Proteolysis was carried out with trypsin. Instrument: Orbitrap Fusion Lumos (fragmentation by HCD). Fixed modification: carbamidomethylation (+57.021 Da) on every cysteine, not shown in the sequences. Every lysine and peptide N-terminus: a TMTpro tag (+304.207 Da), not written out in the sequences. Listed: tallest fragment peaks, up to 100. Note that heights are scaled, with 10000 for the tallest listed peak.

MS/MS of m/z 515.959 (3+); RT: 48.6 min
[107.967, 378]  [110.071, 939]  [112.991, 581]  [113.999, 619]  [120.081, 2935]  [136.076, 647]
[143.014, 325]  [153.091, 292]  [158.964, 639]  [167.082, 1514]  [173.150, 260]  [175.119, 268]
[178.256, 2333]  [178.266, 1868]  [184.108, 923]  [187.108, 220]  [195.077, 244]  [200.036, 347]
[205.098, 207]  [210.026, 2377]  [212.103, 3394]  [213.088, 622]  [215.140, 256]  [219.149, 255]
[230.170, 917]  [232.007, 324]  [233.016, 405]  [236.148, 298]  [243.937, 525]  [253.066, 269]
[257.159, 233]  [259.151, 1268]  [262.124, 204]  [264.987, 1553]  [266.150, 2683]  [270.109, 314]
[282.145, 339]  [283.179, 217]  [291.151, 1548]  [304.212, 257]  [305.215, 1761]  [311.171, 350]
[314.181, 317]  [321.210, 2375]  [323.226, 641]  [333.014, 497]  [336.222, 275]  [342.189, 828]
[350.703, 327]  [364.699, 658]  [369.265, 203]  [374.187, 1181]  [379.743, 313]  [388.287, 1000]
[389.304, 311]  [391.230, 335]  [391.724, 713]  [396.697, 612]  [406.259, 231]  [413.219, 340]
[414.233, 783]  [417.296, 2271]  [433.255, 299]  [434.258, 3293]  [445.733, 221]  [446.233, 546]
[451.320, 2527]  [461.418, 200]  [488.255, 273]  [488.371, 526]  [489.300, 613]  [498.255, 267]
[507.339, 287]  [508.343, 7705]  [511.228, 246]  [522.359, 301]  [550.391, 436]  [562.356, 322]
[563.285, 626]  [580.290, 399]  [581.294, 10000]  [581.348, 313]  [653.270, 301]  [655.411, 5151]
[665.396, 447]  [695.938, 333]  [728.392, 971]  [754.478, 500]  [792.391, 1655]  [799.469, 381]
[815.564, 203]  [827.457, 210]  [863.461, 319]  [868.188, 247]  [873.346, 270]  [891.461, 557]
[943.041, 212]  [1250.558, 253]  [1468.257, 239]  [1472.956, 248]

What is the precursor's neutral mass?
That works out to 1544.855 Da: (m/z − 1.00728) × 3.

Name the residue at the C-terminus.
Lysine, written K.

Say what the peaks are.
m/z 120.081: F immonium
m/z 305.215: cleaved tag
m/z 311.171: internal PNV
m/z 406.259: a1+
m/z 434.258: b1+
m/z 451.320: y1+
m/z 508.343: y2+
m/z 563.285: b2-H2O+
m/z 581.294: b2+
m/z 655.411: y3+
m/z 728.392: b4-CH4SO+
m/z 754.478: y4+
m/z 792.391: b4+
m/z 827.457: b5-CH4SO+
m/z 863.461: a5+
m/z 891.461: b5+

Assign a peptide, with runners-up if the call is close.
EM(+15.99)PNVFGK
Confidence in the match: 99%
Other contenders: none in contention